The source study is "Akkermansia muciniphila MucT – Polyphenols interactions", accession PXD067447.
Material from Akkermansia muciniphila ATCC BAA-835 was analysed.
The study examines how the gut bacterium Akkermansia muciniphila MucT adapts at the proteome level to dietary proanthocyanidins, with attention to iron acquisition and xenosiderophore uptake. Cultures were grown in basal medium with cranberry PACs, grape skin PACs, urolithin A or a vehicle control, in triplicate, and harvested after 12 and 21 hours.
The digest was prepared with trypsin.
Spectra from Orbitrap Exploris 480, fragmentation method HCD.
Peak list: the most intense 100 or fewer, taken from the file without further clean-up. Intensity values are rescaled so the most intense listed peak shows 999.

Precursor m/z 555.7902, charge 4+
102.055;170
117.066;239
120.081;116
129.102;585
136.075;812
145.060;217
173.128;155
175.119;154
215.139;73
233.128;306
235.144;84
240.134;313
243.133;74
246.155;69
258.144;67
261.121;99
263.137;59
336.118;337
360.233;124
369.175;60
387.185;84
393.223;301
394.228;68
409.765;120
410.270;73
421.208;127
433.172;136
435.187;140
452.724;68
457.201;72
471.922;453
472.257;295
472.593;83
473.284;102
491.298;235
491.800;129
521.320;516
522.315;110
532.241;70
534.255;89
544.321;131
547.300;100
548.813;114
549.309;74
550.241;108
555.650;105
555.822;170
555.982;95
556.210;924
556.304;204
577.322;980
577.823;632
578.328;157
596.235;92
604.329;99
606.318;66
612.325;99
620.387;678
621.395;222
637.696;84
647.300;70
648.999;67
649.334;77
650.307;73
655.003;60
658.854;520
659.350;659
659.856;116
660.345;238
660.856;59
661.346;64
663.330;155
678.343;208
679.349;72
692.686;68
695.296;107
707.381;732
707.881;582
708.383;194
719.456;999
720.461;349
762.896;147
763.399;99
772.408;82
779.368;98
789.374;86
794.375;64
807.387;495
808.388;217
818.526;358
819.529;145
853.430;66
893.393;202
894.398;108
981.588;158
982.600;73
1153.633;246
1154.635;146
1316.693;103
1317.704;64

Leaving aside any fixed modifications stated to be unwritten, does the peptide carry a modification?
Nope.

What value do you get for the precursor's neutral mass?
2219.132 Da; that is (m/z − 1.00728) times 4.

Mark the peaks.
* 719.456 = y6
* 577.322 = y10^2
* 136.075 = immonium Y
* 707.381 = y12^2
* 620.387 = y5
* 659.350 = y11^2 M+1
* 577.823 = y10^2 M+1
* 707.881 = y12^2 M+1
* 658.854 = y11^2
* 521.320 = y4
* 807.387 = b7
* 471.922 = y12^3
* 818.526 = y7
* 720.461 = y6 M+1
* 336.118 = internal-YGD
* 240.134 = b3-H2O
* 233.128 = internal-PY-CO
* 393.223 = y3
* 472.257 = y12^3 M+1
* 1153.633 = y10
* 117.066 = a2
* 491.298 = y8^2
* 621.395 = y5 M+1
* 808.388 = b7 M+1
* 145.060 = b2
* 678.343 = b6
* 708.383 = y12^2 M+2
* 102.055 = immonium E
* 981.588 = y8
* 578.328 = y10^2 M+2
* 175.119 = y1
* 762.896 = y13-H2O^2
* 1154.635 = y10 M+1
* 819.529 = y7 M+1
* 435.187 = internal-GDYV
* 433.172 = internal-PYGD
* 491.800 = y8^2 M+1
* 421.208 = internal-EKY
* 360.233 = y6^2
* 409.765 = y7^2
* 120.081 = immonium F
* 659.856 = y11^2 M+2
* 548.813 = y9^2
* 1316.693 = y11
* 763.399 = y13-H2O^2 M+1
* 261.121 = internal-PY
* 596.235 = internal-PYGDY
* 534.255 = b9^2
* 789.374 = b7-H2O
* 235.144 = internal-YV-CO
* 387.185 = b4
* 472.593 = y12^3 M+2
* 243.133 = internal-LE
* 549.309 = y9^2 M+1
* 215.139 = internal-LE-CO
* 410.270 = y7^2 M+1
* 982.600 = y8 M+1
* 679.349 = b6 M+1
* 246.155 = y2
* 394.228 = y3 M+1
* 452.724 = b8^2
* 258.144 = b3
* 853.430 = y14^2
* 1317.704 = y11 M+1
* 369.175 = b4-H2O
* 655.003 = y16^3
* 263.137 = internal-YV

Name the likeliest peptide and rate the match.
GSLEKYEPYGDYVVVKFAR
Estimated probability: 0.99

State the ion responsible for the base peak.
m/z 719.456: y6, the last 6 residues (VVKFAR), charge 1+.

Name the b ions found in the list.
b2, b3, b4, b6, b7, b8 and b9.

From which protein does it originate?
Carbamoyl phosphate synthase large chain (carB_2, A0A6N2T1A2), residues 340 to 358; the same sequence is also encoded elsewhere (other genes: 1).